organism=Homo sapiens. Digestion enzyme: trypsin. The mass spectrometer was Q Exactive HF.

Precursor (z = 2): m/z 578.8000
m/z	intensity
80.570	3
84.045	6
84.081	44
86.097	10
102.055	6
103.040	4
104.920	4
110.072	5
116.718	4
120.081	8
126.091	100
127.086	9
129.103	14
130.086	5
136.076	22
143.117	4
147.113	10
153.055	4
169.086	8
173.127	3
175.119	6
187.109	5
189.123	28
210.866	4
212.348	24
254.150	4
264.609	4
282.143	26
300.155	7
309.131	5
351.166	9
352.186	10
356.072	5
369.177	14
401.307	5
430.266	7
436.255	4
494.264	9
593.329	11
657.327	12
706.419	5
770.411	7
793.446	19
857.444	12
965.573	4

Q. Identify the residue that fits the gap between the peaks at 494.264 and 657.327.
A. The distance between the peaks is 163.063, which fits the residue mass of tyrosine (Y), 163.063.

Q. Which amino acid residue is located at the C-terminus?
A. That is lysine (K).

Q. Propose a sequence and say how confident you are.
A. EK[+42.0106]SLYSM[+15.9949]IK [very high]

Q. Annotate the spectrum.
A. immonium K(ac)-NH3 (126.091), immonium K-NH3 (84.081), b2-H2O (282.143), immonium Y (136.076), y7-CH4SO (793.446), b3-H2O (369.177), y1-H2O (129.103), y7 (857.444), y5 (657.327), y5-CH4SO (593.329), immonium L/I (86.097), y1 (147.113), y4 (494.264), y4-CH4SO (430.266), b2 (300.155), y6 (770.411), a1 (102.055), immonium E-H2O (84.045), y1-NH3 (130.086), immonium K(ac) (143.117)

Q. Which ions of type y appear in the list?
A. y1, y4, y5, y6 and y7.

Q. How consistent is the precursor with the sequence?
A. Theoretical m/z 578.7996; mass error +0.8 ppm.

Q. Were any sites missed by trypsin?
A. There are none.

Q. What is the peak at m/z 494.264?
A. Assignment for m/z 494.264: y4, i.e. the last 4 residues (SMIK), charge 1+.